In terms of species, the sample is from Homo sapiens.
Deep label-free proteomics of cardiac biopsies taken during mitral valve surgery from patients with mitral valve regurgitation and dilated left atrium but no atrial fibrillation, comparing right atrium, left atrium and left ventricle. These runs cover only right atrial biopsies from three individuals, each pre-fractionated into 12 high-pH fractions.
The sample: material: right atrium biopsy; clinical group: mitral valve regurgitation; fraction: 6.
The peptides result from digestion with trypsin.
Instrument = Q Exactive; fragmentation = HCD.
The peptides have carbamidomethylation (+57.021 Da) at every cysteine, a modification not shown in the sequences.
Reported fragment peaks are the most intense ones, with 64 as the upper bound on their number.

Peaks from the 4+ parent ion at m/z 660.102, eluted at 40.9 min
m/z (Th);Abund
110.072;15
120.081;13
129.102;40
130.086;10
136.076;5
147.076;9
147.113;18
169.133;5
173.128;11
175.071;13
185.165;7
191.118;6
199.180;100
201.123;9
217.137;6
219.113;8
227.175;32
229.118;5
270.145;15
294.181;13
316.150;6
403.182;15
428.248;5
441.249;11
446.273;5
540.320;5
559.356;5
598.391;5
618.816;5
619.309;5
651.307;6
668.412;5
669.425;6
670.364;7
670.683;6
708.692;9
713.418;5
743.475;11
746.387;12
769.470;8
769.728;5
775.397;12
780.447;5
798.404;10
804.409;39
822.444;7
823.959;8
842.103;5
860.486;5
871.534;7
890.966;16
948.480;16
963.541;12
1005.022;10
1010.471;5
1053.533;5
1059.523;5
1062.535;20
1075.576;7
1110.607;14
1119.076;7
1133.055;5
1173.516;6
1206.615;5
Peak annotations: 147.113 -> y1 +K, 294.181 -> y2 +F, 441.249 -> y3 +F, 540.320 -> y4 +V, 668.412 -> y5 +K, 963.541 -> y8 +GHT, 1110.607 -> y9 +F, 822.444 -> y13²⁺, 890.966 -> y14²⁺ +H, 948.480 -> y15²⁺ +D, 1005.022 -> y16²⁺ +I, 1062.535 -> y17²⁺ +D, 708.692 -> y17³⁺, 1119.076 -> y18²⁺ +L, 746.387 -> y18³⁺, 775.397 -> y19³⁺ +S, 804.409 -> y20³⁺ +S, 842.103 -> y21³⁺ +L, 227.175 -> b2 +LL, 618.816 -> b11²⁺, 129.102 -> y1-H2O, 130.086 -> y1-NH3, 1053.533 -> y17-H2O²⁺, 199.180 -> a2, 147.076 -> internal-SS-CO, 173.128 -> internal-LS-CO, 175.071 -> internal-SS, 201.123 -> internal-LS, 229.118 -> internal-LD, 316.150 -> internal-SLD, 403.182 -> internal-SSLD, 110.072 -> imm(H), 120.081 -> imm(F), 136.076 -> imm(Y)
Best match: LLSSLDIDHNQYKFGHTKVFFK, 99%
Explained intensity: 73%
Precursor neutral mass: 2636.379 Da
Likely interfering peptide: IMNTFSVVPSPK/2 at m/z 660.35, with 428.248 -> y4, 713.418 -> y7, 860.486 -> y8, 1075.576 -> y10, 1206.615 -> y11